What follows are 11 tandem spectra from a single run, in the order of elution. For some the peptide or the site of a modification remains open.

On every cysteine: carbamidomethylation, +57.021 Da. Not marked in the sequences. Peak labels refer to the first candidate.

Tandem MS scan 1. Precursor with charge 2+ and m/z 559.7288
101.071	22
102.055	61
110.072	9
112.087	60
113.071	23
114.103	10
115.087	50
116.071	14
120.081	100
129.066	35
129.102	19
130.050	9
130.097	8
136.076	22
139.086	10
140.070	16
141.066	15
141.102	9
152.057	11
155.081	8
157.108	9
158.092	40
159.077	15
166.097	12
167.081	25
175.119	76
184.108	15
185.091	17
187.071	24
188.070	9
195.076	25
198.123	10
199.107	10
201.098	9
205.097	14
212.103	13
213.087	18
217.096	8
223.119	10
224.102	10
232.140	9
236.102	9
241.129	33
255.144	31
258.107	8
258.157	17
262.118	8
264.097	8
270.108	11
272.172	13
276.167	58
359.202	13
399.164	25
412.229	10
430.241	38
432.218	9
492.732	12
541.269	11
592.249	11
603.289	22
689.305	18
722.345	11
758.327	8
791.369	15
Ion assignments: 101.071 [a(1)], 102.055 [E immonium], 112.087 [R-NH3 immonium], 136.076 [Y immonium], 157.108 [y(1)-H2O], 158.092 [y(1)-NH3], 175.119 [y(1)], 212.103 [b(2)-H2O], 213.087 [b(2)-NH3], 255.144 [y(2)-NH3], 272.172 [y(2)], 359.202 [y(3)], 412.229 [y(4)-H2O], 430.241 [y(4)], 541.269 [y(5)-H2O], 722.345 [y(6)], 791.369 [y(7)-H3PO4]
Likeliest peptide: QTS(+79.97)YEASPR
Match probability: 95%
Backbone bonds with an ion: 5 of 8
Species: Homo sapiens

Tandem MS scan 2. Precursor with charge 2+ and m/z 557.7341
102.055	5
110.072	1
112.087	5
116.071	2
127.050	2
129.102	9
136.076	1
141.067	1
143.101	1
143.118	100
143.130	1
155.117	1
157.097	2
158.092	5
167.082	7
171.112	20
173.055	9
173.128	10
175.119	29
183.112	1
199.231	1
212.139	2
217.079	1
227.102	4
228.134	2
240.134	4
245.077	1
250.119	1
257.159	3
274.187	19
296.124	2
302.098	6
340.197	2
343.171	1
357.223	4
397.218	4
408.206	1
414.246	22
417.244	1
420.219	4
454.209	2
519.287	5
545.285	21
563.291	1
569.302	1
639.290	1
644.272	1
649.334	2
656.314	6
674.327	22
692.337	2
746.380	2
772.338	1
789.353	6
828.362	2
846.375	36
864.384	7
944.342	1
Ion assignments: 102.055 [E immonium], 112.087 [R-NH3 immonium], 129.102 [int(VG-CO)], 143.118 [a(2)], 157.097 [int(VG)], 158.092 [y(1)-NH3], 171.112 [b(2)], 173.055 [int(GD)], 175.119 [y(1)], 217.079 [int(DE-CO)], 228.134 [b(3)], 245.077 [int(DE)], 257.159 [y(2)-NH3], 274.187 [y(2)], 302.098 [int(GDE)], 357.223 [y(3)-H3PO4], 414.246 [y(4)-H3PO4], 545.285 [y(5)-H3PO4], 674.327 [y(6)-H3PO4], 789.353 [y(7)-H3PO4], 846.375 [y(8)-H3PO4]
Likeliest peptide: AVGDEMGT(+79.97)VR
Match probability: 99%
Backbone bonds with an ion: 4 of 9
Species: Homo sapiens

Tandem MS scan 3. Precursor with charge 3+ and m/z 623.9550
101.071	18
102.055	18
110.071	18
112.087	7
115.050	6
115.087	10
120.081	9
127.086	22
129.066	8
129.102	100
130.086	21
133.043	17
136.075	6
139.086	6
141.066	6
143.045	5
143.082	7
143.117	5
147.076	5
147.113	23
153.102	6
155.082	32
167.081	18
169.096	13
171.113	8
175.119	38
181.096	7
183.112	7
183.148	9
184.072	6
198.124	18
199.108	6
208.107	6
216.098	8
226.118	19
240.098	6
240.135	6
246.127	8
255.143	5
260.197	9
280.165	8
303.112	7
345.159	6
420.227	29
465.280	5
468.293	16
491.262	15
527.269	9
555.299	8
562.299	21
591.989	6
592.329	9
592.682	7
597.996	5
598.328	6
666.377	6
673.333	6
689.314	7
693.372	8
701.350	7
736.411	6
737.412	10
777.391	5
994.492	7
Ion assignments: 101.071 [Q immonium], 129.102 [y(1)-H2O], 130.086 [y(1)-NH3], 133.043 [C(cam) immonium], 147.113 [y(1)], 198.124 [b(2)-H3PO4], 216.098 [int(SGA)], 260.197 [y(2)], 303.112 [int(AAC)], 345.159 [int(ACL)], 420.227 [y(3)], 465.280 [b(5)-H3PO4], 491.262 [y(4)], 562.299 [y(5)], 673.333 [y(6)-NH3], 693.372 [b(9)-H3PO4], 777.391 [y(7)]
Likeliest peptide: KS(+79.97)PLGGGGGSGASSQAACLK
Match probability: 60%
Alternative assignments: KSPLGGGGGSGAS(+79.97)SQAACLK, probability 20%; KSPLGGGGGS(+79.97)GASSQAACLK, probability 10%
Species: Homo sapiens

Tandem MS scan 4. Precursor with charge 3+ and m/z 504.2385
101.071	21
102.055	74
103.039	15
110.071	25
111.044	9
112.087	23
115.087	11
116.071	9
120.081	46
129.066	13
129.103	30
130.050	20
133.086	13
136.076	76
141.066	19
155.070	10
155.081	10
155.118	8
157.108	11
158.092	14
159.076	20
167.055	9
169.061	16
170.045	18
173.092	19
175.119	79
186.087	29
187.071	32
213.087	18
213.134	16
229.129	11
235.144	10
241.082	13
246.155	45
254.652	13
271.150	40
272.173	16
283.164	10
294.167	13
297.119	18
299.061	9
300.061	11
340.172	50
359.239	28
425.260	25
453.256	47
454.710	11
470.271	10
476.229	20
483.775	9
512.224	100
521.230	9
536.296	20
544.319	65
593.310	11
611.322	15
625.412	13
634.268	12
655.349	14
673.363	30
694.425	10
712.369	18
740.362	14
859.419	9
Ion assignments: 101.071 [Q immonium], 102.055 [E immonium], 112.087 [R-NH3 immonium], 157.108 [y(1)-H2O], 158.092 [y(1)-NH3], 175.119 [y(1)], 229.129 [y(2)-NH3], 246.155 [y(2)], 271.150 [b(2)], 340.172 [b(3)-H3PO4], 359.239 [y(3)], 453.256 [b(4)-H3PO4], 470.271 [y(4)-NH3], 544.319 [y(5)], 611.322 [b(6)-H3PO4], 634.268 [b(5)-H2O], 655.349 [y(6)-H2O], 673.363 [y(6)], 740.362 [b(7)-H3PO4], 859.419 [y(8)]
Likeliest peptide: RNS(+79.97)LTGEEGQLAR
Match probability: 99%
Backbone bonds with an ion: 7 of 12
Species: Homo sapiens

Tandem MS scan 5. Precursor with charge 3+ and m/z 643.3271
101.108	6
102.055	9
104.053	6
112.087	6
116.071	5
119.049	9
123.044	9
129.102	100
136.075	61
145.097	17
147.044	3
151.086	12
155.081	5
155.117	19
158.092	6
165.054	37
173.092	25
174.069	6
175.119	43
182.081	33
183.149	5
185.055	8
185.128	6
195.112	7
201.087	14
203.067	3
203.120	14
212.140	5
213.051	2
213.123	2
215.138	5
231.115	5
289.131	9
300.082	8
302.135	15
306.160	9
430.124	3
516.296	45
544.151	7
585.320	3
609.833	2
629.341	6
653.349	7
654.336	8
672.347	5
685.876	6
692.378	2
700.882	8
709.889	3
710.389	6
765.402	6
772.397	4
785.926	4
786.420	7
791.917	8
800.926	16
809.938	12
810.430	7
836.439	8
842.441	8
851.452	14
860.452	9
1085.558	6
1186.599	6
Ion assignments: 101.108 [a(1)], 102.055 [E immonium], 104.053 [M immonium], 112.087 [R-NH3 immonium], 158.092 [y(1)-NH3], 175.119 [y(1)], 212.140 [b(2)-H2O], 213.123 [b(2)-NH3], 289.131 [y(2)-NH3], 302.135 [int(TAE)], 306.160 [y(2)], 516.296 [y(4)], 585.320 [y(5)-H3PO4], 672.347 [y(6)-H3PO4], 700.882 [y(13)-H3PO4(2+)], 765.402 [y(14)-H3PO4(2+)], 800.926 [y(15)-H3PO4(2+)], 851.452 [y(16)-H3PO4(2+)]
Likeliest peptide: KTAEISSTALRSS(+79.97)PIMR
Match probability: 70%
Alternative assignments: KTAEIS(+79.97)STALRSSPIMR, probability 15%; KTAEISSTALRS(+79.97)SPIMR, probability 10%; KT(+79.97)AEISSTALRSSPIMR, probability 5%
Species: Homo sapiens

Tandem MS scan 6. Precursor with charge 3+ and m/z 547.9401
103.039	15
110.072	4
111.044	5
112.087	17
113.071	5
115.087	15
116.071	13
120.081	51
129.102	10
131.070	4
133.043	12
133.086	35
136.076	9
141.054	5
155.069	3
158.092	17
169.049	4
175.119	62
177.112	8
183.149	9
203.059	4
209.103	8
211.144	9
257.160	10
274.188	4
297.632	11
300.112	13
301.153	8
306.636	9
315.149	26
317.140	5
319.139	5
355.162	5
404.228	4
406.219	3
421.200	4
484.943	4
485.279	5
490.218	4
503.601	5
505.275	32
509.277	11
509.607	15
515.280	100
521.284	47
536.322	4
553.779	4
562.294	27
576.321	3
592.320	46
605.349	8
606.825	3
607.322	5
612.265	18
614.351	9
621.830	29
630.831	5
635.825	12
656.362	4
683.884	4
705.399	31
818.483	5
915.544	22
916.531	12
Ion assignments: 112.087 [R-NH3 immonium], 120.081 [F immonium], 133.043 [a(1)], 158.092 [y(1)-NH3], 175.119 [y(1)], 183.149 [int(PL-CO)], 211.144 [int(PL)], 257.160 [y(2)-NH3], 274.188 [y(2)], 300.112 [b(2)-NH3], 315.149 [b(5)-H3PO4(2+)], 317.140 [b(2)], 319.139 [int(GNF)], 404.228 [y(3)-NH3], 505.275 [b(9)-H3PO4(2+)], 515.280 [parent-H3PO4(3+)], 536.322 [y(9)(2+)], 562.294 [b(10)-H3PO4(2+)], 592.320 [y(5)], 614.351 [y(11)-H3PO4(2+)], 635.825 [b(11)-H3PO4(2+)], 705.399 [y(6)], 818.483 [y(7)], 915.544 [y(8)]
Likeliest peptide: CRSS(+79.97)RPLLGNFVR
Match probability: 65%
Alternative assignments: CRS(+79.97)SRPLLGNFVR, probability 35%
Species: Homo sapiens

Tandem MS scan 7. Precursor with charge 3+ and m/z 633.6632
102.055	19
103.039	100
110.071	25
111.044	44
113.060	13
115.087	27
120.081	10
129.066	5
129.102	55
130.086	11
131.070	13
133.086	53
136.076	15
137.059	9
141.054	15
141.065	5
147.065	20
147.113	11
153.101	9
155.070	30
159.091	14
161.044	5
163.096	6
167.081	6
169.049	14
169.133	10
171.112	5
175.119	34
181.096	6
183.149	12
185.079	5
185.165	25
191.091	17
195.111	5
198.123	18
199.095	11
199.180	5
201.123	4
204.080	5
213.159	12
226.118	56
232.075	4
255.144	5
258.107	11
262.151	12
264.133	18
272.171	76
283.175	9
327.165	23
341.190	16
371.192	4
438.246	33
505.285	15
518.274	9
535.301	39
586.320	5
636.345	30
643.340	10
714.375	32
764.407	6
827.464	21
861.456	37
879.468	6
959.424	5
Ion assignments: 102.055 [E immonium], 175.119 [y(1)], 198.123 [b(2)-H2O], 255.144 [y(2)-NH3], 258.107 [int(AEG)], 272.171 [y(2)], 327.165 [int(PQT)], 341.190 [y(3)-H3PO4], 371.192 [int(VAAE)], 438.246 [y(4)-H3PO4], 535.301 [y(5)-H3PO4], 586.320 [b(6)], 636.345 [y(6)-H3PO4], 643.340 [b(7)], 714.375 [b(8)], 764.407 [y(7)-H3PO4], 827.464 [b(9)], 861.456 [y(8)-H3PO4], 959.424 [y(8)]
Likeliest peptide: KSVAAEGALLPQTPPS(+79.97)PR
Match probability: 99%
Backbone bonds with an ion: 7 of 17
Species: Homo sapiens

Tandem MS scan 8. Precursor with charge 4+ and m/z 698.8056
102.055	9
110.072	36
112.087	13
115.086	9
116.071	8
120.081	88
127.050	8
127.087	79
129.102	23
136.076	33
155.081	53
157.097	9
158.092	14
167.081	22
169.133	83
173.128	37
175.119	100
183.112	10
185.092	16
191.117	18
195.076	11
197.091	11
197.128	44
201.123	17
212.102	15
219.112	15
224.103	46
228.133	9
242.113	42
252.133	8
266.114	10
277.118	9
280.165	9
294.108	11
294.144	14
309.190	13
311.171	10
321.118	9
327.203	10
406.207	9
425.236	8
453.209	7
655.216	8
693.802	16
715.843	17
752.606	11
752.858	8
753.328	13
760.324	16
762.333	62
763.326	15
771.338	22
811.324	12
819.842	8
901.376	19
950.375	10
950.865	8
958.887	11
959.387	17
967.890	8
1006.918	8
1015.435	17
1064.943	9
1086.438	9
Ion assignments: 102.055 [E immonium], 110.072 [H immonium], 112.087 [R-NH3 immonium], 127.087 [a(2)], 136.076 [Y immonium], 155.081 [b(2)], 157.097 [int(PS-CO)], 158.092 [y(1)-NH3], 167.081 [int(PS-H2O)], 169.133 [int(PV-CO)], 173.128 [int(SL-CO)], 175.119 [y(1)], 183.112 [int(SL-H2O)], 185.092 [int(PS)], 197.128 [int(PV)], 201.123 [int(SL)], 212.102 [int(NP)], 224.103 [b(3)-H2O], 228.133 [int(LN)], 242.113 [b(3)], 311.171 [int(NPV)], 425.236 [int(PVLD)], 453.209 [y(3)], 693.802 [y(12)-H3PO4(2+)], 760.324 [y(6)], 762.333 [y(13)-H3PO4(2+)], 811.324 [y(13)(2+)], 819.842 [y(14)-H3PO4(2+)], 901.376 [y(15)-H3PO4(2+)], 950.375 [y(15)(2+)], 958.887 [y(16)-H3PO4(2+)], 959.387 [y(16)-H3PO4(2+)+i], 1015.435 [y(17)-H3PO4(2+)], 1086.438 [y(9)-H3PO4]
Likeliest peptide: GPSLNPVLDYDHGSRS(+79.97)QESGYYDR
Match probability: 60%
Alternative assignments: GPSLNPVLDYDHGS(+79.97)RSQESGYYDR, probability 35%
Species: Homo sapiens

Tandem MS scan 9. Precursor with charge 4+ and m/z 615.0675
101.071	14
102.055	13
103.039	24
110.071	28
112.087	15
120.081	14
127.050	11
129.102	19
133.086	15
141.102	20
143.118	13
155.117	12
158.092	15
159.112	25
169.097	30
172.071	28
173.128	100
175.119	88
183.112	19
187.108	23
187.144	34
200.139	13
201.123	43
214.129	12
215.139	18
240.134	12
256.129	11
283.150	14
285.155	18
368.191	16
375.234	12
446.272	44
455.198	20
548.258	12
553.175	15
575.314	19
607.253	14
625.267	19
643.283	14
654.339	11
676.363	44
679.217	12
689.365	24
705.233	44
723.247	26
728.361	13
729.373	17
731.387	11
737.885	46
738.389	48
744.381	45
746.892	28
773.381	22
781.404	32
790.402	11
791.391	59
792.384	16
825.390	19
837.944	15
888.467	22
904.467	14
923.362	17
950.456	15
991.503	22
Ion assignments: 101.071 [Q immonium], 110.071 [H immonium], 112.087 [R-NH3 immonium], 158.092 [y(1)-NH3], 159.112 [a(2)], 169.097 [b(2)-H2O], 175.119 [y(1)], 187.108 [b(2)], 256.129 [int(SPA)], 285.155 [int(IGN)], 548.258 [y(4)], 689.365 [y(12)-H3PO4(2+)], 737.885 [y(13)-H3PO4(2+)], 738.389 [y(13)-H3PO4(2+)+i], 744.381 [y(6)], 781.404 [y(14)-H3PO4(2+)], 837.944 [y(15)-H3PO4(2+)], 888.467 [y(16)-H3PO4(2+)], 950.456 [y(8)-H3PO4]
Likeliest peptide: VSIGNITLSPAISRHS(+79.97)PVQMNR
Match probability: 65%
Alternative assignments: VSIGNITLS(+79.97)PAISRHSPVQMNR, probability 15%; VSIGNITLSPAIS(+79.97)RHSPVQMNR, probability 10%
Species: Homo sapiens

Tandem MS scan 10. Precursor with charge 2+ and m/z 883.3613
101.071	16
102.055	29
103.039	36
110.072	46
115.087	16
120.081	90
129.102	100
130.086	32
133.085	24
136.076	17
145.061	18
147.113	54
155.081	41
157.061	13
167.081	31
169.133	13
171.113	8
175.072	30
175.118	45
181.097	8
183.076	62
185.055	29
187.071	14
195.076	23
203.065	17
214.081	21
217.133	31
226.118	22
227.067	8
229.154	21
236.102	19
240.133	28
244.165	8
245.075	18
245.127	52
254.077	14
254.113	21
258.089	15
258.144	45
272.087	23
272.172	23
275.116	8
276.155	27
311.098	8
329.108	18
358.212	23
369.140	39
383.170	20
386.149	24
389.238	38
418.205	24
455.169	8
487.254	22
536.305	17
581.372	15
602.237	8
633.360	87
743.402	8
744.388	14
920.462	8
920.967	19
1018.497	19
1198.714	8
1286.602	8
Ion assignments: 101.071 [Q immonium], 102.055 [E immonium], 120.081 [F immonium], 129.102 [y(1)-H2O], 130.086 [y(1)-NH3], 147.113 [y(1)], 175.072 [a(2)], 185.055 [b(2)-H2O], 203.065 [b(2)], 258.144 [y(2)-H2O], 272.087 [b(3)-H2O], 276.155 [y(2)], 329.108 [b(4)-H2O], 358.212 [int(PFL)], 386.149 [int(PCQ)], 389.238 [y(3)], 487.254 [int(PFLE)], 536.305 [y(4)], 633.360 [y(5)], 743.402 [y(6)-H2O], 744.388 [y(6)-NH3], 1018.497 [y(8)]
Likeliest peptide: DSSGSFS(+79.97)PCQPFLEK
Match probability: 55%
Alternative assignments: DSSGS(+79.97)FSPCQPFLEK, probability 30%; DSS(+79.97)GSFSPCQPFLEK, probability 15%
Species: Homo sapiens

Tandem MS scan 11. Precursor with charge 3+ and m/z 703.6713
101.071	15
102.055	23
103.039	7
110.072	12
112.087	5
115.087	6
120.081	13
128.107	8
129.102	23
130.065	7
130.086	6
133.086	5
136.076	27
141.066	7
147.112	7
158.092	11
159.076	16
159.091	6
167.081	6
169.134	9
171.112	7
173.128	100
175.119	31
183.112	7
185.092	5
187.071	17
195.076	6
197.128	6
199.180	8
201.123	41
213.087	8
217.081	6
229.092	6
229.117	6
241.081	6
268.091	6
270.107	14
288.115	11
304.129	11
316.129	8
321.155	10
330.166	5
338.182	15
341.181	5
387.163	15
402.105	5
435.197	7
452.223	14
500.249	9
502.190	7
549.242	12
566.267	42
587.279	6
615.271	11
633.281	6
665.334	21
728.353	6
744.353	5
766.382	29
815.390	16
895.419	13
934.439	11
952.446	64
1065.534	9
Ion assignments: 102.055 [E immonium], 112.087 [R-NH3 immonium], 136.076 [Y immonium], 158.092 [y(1)-NH3], 159.076 [int(GE-CO)], 171.112 [int(IG)], 173.128 [a(2)], 175.119 [y(1)], 183.112 [b(2)-H2O], 187.071 [int(GE)], 201.123 [b(2)], 217.081 [int(DT)], 229.092 [int(NN)], 229.117 [int(LD)], 321.155 [y(2)-NH3], 330.166 [int(LDT)], 338.182 [y(2)], 402.105 [int(S(+79.97)YA)], 435.197 [y(3)-NH3], 452.223 [y(3)], 549.242 [y(4)-NH3], 566.267 [y(4)], 665.334 [y(5)], 766.382 [y(6)], 895.419 [y(7)], 934.439 [y(8)-H2O], 952.446 [y(8)], 1065.534 [y(9)]
Likeliest peptide: TVLDTS(+79.97)YALIGETVNNYR
Match probability: 60%
Alternative assignments: TVLDT(+79.97)SYALIGETVNNYR, probability 30%; TVLDTSY(+79.97)ALIGETVNNYR, probability 5%
Species: Homo sapiens

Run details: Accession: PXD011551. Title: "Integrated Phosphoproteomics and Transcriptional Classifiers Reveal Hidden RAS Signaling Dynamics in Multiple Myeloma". Sample species: Homo sapiens. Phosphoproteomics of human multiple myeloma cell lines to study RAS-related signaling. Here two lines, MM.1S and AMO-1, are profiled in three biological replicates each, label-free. Conditions of this sample: health: multiple myeloma; strain: MM.1S; extract: phosphopeptide enrichment (Fe3+-IMAC). Proteolytic enzyme: trypsin. Fragmentation: HCD; instrument: Q Exactive Plus.